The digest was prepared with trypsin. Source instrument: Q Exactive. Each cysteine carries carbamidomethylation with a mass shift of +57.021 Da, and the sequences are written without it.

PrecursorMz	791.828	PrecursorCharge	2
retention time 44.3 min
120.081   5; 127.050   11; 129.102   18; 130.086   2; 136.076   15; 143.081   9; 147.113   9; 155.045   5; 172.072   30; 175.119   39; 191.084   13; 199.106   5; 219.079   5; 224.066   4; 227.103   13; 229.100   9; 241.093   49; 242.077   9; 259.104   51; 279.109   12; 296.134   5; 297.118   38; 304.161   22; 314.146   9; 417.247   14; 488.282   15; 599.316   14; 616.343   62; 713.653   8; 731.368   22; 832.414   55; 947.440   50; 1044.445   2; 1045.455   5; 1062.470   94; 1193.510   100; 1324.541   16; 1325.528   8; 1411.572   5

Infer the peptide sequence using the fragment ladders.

Neutral precursor mass: 1581.641 Da, from m/z 791.828 at charge 2+.

Stepping through the y ions from the C-terminus, beginning from water plus a proton (19.018):
y1 175.119: +156.101 = R
y2 304.161: +129.042 = E
y3 417.247: +113.086 = L/I
y4 488.282: +71.035 = A
y5 616.343: +128.061 = Q
y6 731.368: +115.025 = D
y7 832.414: +101.046 = T
y8 947.440: +115.026 = D
y9 1062.470: +115.030 = D
y10 1193.510: +131.040 = M
y11 1324.541: +131.031 = M
y12 1411.572: +87.031 = S
From the end of the y ladder to the whole peptide (MH+): 171.08 = maybe G + N; order not shown

Series: b; read from: N-terminus; start: a proton (1.007):
b2 172.072: +171.065 = maybe G + N; order not shown
b3 259.104: +87.032 = S

So far the sequence reads {171.065}SMMDDTDQALER, with masses in place of the unread parts. L is written for L/I.

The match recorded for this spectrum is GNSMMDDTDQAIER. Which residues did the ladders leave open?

GN accounts for the 171.065 gap (calc. 171.064).
Peptide mass: 1581.640 Da (calculated).

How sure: 99%
Matched peaks: 155.045 [b2-NH3], 172.072 [b2], 175.119 [y1], 191.084 [int. SM-CO], 219.079 [int. SM], 241.093 [b3-H2O], 242.077 [b3-NH3], 259.104 [b3], 304.161 [y2], 417.247 [y3], 488.282 [y4], 599.316 [y5-NH3], 616.343 [y5], 731.368 [y6], 832.414 [y7], 947.440 [y8], 1062.470 [y9], 1193.510 [y10], 1324.541 [y11], 1411.572 [y12]